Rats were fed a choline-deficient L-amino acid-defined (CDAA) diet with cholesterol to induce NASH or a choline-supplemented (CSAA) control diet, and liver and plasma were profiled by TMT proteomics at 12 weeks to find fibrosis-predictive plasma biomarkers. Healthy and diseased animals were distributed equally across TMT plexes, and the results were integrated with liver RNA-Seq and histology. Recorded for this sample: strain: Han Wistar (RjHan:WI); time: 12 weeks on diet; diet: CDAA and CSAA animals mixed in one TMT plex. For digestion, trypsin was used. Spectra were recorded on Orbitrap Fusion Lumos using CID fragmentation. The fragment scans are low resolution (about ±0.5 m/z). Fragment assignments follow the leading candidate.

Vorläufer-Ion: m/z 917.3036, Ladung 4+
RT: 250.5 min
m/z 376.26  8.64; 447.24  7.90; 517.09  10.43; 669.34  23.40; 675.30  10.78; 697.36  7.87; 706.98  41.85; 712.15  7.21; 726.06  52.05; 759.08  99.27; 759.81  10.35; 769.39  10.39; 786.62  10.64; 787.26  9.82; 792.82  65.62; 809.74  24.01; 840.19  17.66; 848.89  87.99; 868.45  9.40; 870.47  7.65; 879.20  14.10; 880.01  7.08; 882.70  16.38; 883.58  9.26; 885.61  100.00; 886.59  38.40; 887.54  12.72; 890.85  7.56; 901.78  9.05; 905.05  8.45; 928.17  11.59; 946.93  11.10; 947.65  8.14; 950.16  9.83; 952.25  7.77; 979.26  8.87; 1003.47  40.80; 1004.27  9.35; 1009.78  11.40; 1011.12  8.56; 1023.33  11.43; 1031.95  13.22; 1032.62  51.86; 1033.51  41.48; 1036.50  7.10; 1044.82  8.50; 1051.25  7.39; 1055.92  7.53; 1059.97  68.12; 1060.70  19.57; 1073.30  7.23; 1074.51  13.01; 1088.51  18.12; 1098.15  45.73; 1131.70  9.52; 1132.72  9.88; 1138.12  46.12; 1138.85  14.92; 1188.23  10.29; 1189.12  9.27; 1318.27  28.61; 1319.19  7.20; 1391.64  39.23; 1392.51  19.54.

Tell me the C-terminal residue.
Lysine, symbol K.

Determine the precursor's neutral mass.
3665.185 Da [(m/z − 1.00728) × 4].

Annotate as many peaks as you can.
  376.26 y(1) +K(+229.16)
  447.24 y(2) +A
  675.30 y(4) +DL
  885.61 y(6) +PI
  1032.62 y(7) +F
  517.09 y(7)²⁺
  1131.70 y(8) +V
  697.36 y(10)²⁺ +TC(+57.02)
  952.25 y(16)²⁺
  712.15 b(9)²⁺
  882.70 b(13)²⁺
  946.93 b(15)²⁺ +AG
  1003.47 b(16)²⁺ +L
  1059.97 b(17)²⁺ +I
  1088.51 b(18)²⁺ +G
  1138.12 b(19)²⁺ +V
  1188.23 b(20)²⁺ +T
  1318.27 b(22)²⁺ +C(+57.02)V
  1391.64 b(23)²⁺ +F
  868.45 y(6)-NH3
  886.59 y(6) 13C
  1033.51 y(7) 13C

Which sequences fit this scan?
(+229.16)-QISLPAK(+229.16)LINGGIAGLIGVTC(+57.02)VFPIDLAK(+229.16)
Estimated confidence: firm, 99%

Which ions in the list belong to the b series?
b9, b13, b15, b16, b17, b18, b19, b20, b22 and b23.